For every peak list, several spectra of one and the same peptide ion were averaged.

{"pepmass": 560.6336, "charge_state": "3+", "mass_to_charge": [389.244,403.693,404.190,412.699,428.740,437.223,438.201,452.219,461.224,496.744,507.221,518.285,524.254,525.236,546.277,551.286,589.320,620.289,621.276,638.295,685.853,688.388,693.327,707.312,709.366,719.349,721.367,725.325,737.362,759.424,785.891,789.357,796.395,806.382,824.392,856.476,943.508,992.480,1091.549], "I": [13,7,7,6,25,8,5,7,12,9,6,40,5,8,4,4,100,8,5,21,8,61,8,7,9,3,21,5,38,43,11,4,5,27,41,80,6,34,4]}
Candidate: WLHSNVSPAVAELTR [99%]
Modified residues: none
Theoretical neutral mass: 1678.8791 Da
Explained intensity: 88%
Order not shown by the fragments: W1-H3, L13-R15
Ions assigned: 389.24 = y3 | 518.29 = y4 | 589.32 = y5 | 688.39 = y6 | 759.42 = y7 | 856.48 = y8 | 428.74 = y8++ | 943.51 = y9 | 437.22 = b3 | 524.25 = b4 | 638.30 = b5 | 737.36 = b6 | 824.39 = b7 | 412.70 = b7++ | 461.22 = b8++ | 992.48 = b9 | 496.74 = b9++ | 1091.55 = b10 | 546.28 = b10++ | 620.29 = b5-H2O | 719.35 = b6-H2O | 806.38 = b7-H2O | 403.69 = b7-H2O++ | 404.19 = b7-NH3++ | 452.22 = b8-H2O++ | 709.37 = a6 | 796.40 = a7 | 438.20 = int(HSNV)

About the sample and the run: The analysed material came from Zea mays. Peptide fragmentation: CID.